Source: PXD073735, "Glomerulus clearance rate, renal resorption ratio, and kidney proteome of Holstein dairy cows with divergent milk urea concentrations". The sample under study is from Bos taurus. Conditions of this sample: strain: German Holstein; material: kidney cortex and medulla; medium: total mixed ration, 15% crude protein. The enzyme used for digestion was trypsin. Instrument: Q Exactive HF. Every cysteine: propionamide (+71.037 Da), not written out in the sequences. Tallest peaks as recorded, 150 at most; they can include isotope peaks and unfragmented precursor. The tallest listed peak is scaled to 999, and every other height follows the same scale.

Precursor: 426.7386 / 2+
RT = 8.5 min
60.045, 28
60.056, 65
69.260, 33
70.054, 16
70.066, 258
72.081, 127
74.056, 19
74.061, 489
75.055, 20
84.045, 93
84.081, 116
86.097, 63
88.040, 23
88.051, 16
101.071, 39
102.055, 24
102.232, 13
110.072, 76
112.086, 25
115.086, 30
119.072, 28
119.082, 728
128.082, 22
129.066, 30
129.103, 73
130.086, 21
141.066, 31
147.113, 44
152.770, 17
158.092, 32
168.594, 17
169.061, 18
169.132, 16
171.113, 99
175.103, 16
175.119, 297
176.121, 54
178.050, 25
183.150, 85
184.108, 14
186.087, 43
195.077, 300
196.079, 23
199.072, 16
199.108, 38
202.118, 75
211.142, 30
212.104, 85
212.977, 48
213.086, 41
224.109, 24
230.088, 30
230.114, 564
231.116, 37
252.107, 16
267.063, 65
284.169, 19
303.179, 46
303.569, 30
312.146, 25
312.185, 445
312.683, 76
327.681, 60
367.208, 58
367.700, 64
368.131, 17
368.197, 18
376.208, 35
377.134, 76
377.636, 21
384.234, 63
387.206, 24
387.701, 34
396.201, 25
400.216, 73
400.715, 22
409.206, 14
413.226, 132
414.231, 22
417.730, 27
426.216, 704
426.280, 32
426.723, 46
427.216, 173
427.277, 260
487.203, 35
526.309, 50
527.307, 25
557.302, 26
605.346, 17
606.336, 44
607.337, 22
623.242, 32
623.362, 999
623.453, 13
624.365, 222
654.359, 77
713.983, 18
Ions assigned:
70.07  immonium P
74.06  a(1)
84.05  immonium Q-NH3
86.10  immonium L/I
101.07  immonium Q
110.07  immonium H
112.09  immonium R-NH3
158.09  y(1)-NH3
175.12  y(1)
176.12  y(1) iso1
183.15  internal-PL-CO
202.12  a(2)
211.14  internal-PL
212.10  b(2)-H2O
213.09  b(2)-NH3
230.11  b(2)
231.12  b(2) iso1
303.18  y(5)-H2O++
312.19  y(5)++
312.68  y(5)++ iso1
367.21  y(6)-H2O++
367.70  y(6)-NH3++
396.20  y(3)-NH3
413.23  y(3)
414.23  y(3) iso1
417.73  prec-H2O++
526.31  y(4)
527.31  y(4) iso1
605.35  y(5)-H2O
606.34  y(5)-NH3
607.34  y(5)-NH3 iso1
623.36  y(5)
624.37  y(5) iso1
Rank 1: TQPLTHR
Probability: 99%
Modifications: none; Precursor error: +1.5 ppm; Bond coverage: 4 of 6; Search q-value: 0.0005; Order taken from the database: T1-Q2, T5-H6